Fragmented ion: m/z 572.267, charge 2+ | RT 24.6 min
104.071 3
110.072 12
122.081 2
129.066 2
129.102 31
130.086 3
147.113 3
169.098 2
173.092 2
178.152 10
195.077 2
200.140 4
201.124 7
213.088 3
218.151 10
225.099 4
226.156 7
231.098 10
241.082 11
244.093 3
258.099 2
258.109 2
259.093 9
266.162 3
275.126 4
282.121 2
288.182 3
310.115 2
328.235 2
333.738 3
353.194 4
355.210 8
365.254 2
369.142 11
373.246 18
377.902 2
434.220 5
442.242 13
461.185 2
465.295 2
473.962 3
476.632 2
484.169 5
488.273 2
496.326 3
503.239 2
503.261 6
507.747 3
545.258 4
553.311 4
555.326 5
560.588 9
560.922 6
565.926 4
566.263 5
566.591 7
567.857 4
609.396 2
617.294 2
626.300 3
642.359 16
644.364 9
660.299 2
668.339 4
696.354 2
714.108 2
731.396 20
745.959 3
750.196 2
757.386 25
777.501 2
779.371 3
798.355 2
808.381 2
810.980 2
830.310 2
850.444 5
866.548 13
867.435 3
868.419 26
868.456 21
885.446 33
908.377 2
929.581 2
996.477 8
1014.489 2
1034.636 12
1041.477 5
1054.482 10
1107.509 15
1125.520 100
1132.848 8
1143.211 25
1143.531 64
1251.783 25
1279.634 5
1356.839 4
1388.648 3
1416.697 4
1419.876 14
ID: EEQDSLSHKA [0.99]
PTMs: none | Molecular formula: C46H74N14O20 | Monoisotopic mass: 1142.5204 Da | Matched intensity: 37% | From protein: Cerebellar degeneration-related protein 2 (CDR2, Q01850) | Taxon: Homo sapiens | Stretches of unproven order: none
Marked peaks: 110.072 (immonium H), 200.140 (y(2)-H2O), 201.124 (y(2)-NH3), 218.151 (y(2)), 231.098 (a(2)), 241.082 (b(2)-H2O), 259.093 (b(2)), 353.194 (internal SHK), 355.210 (y(3)), 369.142 (b(3)-H2O), 434.220 (y(8)-H2O++), 442.242 (y(4)), 484.169 (b(4)-H2O), 507.747 (y(9)++), 555.326 (y(5)), 642.359 (y(6)), 757.386 (y(7)), 867.435 (y(8)-H2O), 868.419 (y(8)-NH3), 885.446 (y(8)), 908.377 (b(8)-H2O), 996.477 (y(9)-H2O), 1014.489 (y(9)), 1054.482 (b(9)), 1143.531 (parent)

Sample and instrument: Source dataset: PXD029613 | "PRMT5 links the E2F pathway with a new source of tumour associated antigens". The sample material stems from Homo sapiens. HLA class I complexes immunoprecipitated with W6/32 antibody, eluted with acetic acid, peptides separated on ProSwift RP-1S into two pooled fractions (even/odd), label-free, Orbitrap Fusion Lumos. Experimental condition: strain: HCT116; material: colon cancer cells. Digestion: none; peptides measured without protease treatment. Spectra were acquired on Orbitrap Fusion Lumos.